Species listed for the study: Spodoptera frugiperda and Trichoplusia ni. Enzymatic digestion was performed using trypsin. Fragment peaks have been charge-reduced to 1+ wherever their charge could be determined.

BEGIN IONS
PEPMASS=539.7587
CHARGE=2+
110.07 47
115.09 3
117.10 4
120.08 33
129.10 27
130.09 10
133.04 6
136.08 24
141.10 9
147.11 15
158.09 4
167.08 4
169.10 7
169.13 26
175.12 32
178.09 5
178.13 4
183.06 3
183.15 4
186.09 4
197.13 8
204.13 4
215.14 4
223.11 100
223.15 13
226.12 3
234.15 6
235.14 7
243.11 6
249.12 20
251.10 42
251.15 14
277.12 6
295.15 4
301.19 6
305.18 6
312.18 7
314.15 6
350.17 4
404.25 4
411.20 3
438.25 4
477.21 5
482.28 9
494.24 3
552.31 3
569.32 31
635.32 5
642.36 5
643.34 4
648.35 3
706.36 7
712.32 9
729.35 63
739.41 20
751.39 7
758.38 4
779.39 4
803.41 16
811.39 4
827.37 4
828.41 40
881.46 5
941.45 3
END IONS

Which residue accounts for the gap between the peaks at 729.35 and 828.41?
With a residue mass of 99.07, valine (V) matches the gap of 99.06.

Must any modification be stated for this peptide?
Yes, it is modified: carbamidomethylation on C4.

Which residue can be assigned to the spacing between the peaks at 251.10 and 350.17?
The spacing of 99.07 matches valine (V), whose residue mass is 99.07.

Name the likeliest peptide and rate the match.
SYVC(cam)SGLHR, 99%

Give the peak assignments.
imm H (110.07); imm C(cam) (133.04); imm Y (136.08); y1-NH3 (158.09); y1 (175.12); a2 (223.11); b2 (251.10); y2-NH3 (295.15); y2 (312.18); b3 (350.17); y4 (482.28); y5 (569.32); y6-NH3 (712.32); y6 (729.35); y7-NH3 (811.39); y7 (828.41)

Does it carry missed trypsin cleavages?
There are none.

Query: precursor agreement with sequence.
We calculate m/z 539.7586, so the error is +0.3 ppm.

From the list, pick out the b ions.
b2 and b3.